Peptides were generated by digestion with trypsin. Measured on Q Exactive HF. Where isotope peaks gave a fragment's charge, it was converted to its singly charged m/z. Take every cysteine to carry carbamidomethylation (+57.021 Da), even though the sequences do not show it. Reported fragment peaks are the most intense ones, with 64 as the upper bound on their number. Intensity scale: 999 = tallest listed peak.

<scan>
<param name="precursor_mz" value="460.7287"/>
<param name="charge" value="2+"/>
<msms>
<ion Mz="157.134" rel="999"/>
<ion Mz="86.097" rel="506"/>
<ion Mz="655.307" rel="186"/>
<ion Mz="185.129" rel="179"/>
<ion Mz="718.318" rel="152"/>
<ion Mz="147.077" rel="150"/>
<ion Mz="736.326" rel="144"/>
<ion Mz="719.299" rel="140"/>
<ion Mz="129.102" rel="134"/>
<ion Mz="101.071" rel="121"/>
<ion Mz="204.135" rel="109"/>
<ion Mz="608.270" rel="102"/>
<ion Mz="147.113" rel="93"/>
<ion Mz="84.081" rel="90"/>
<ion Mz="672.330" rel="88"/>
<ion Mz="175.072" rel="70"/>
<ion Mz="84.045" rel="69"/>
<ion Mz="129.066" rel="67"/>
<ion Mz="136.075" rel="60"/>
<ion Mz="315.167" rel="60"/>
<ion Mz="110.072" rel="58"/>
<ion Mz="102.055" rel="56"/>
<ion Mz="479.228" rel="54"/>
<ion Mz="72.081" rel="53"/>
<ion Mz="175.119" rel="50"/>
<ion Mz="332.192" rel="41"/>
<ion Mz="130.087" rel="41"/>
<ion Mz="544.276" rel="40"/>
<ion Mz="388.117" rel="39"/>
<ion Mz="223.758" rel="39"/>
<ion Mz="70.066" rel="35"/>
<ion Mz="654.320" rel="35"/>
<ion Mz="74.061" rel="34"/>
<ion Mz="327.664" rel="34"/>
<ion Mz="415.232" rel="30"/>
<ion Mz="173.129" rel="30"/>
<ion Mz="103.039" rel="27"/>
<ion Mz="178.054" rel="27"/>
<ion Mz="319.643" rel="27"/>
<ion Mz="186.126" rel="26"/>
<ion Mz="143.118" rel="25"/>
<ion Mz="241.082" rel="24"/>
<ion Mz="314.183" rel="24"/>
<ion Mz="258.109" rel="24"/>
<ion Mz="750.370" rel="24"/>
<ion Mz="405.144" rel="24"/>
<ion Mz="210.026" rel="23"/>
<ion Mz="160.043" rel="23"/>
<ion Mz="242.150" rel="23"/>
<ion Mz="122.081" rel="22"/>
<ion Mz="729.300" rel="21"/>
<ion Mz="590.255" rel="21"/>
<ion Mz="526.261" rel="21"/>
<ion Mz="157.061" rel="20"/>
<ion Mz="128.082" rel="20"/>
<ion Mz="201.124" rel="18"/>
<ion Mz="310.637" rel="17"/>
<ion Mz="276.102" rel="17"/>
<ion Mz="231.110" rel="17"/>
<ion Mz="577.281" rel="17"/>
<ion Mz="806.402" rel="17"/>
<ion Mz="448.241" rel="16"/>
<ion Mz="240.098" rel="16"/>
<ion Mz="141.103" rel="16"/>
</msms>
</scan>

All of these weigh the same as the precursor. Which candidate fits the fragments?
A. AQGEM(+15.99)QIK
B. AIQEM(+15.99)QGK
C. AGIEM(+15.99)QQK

The answer is B.

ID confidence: confident
Annotation: [(84.05, "E-18 immonium"), (84.08, "K-17 immonium"), (86.10, "L/I immonium"), (101.07, "Q immonium"), (102.06, "E immonium"), (129.10, "y1-18"), (130.09, "y1-17"), (147.11, "y1"), (157.13, "a2"), (185.13, "b2"), (204.14, "y2"), (240.10, "QE-18 internal"), (242.15, "IQ internal"), (258.11, "QE internal"), (276.10, "M(+15.99)Q internal"), (314.18, "y3-18"), (315.17, "y3-17"), (332.19, "y3"), (405.14, "QEM(+15.99) internal"), (415.23, "y4-64"), (479.23, "y4"), (544.28, "y5-64"), (590.26, "y5-18"), (608.27, "y5"), (672.33, "y6-64"), (718.32, "y6-18"), (719.30, "y6-17"), (736.33, "y6")]